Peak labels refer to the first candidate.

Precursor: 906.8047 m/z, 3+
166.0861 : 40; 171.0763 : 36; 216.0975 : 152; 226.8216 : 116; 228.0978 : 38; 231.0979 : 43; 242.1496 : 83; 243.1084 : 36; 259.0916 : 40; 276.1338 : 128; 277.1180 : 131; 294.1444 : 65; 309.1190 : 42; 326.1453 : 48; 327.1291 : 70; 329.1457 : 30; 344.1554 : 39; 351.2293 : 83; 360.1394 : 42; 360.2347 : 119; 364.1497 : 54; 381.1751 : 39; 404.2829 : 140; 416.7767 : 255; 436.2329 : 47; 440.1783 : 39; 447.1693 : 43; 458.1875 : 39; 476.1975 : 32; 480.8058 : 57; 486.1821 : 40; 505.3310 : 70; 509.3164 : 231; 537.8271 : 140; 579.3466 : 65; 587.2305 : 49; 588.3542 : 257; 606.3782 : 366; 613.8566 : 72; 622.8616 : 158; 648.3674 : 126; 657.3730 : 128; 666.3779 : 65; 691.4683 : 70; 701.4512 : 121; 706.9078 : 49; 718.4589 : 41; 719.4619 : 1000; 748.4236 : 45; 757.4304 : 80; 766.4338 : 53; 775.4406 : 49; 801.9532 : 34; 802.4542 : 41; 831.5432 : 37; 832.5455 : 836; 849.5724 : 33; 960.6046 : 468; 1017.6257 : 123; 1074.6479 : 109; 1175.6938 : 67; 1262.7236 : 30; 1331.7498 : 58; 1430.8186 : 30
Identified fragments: 166.0861 -> y1, 216.0975 -> internal-SQ, 231.0979 -> internal-TE, 242.1496 -> internal-IQ, 243.1084 -> internal-QGG, 259.0916 -> internal-EE, 276.1338 -> y2-H2O, 277.1180 -> y2-NH3, 294.1444 -> y2, 344.1554 -> internal-QGGT, 360.1394 -> internal-TEE, 364.1497 -> y3-NH3, 381.1751 -> y3, 404.2829 -> b1, 447.1693 -> internal-STEE, 505.3310 -> b2, 606.3782 -> b3, 691.4683 -> a4, 701.4512 -> b4-H2O, 719.4619 -> b4, 832.5455 -> b5, 960.6046 -> b6, 1017.6257 -> b7, 1074.6479 -> b8, 1175.6938 -> b9, 1262.7236 -> b10, 1331.7498 -> b11-H2O, 1430.8186 -> b12-H2O
Proposed peptide: (tmtpro)-VTTIIQGGTSSVTALTGSTEESQF, 99%
Chemical formula: C110[13C]7H193N27[15N]2O44 | Calculated mass: 2717.3932 Da | Backbone bonds with an ion: 13 of 23 | Stretches of unproven order: S11-E21

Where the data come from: Enzymatic digestion was performed using trypsin. Data acquired on Orbitrap Fusion Lumos.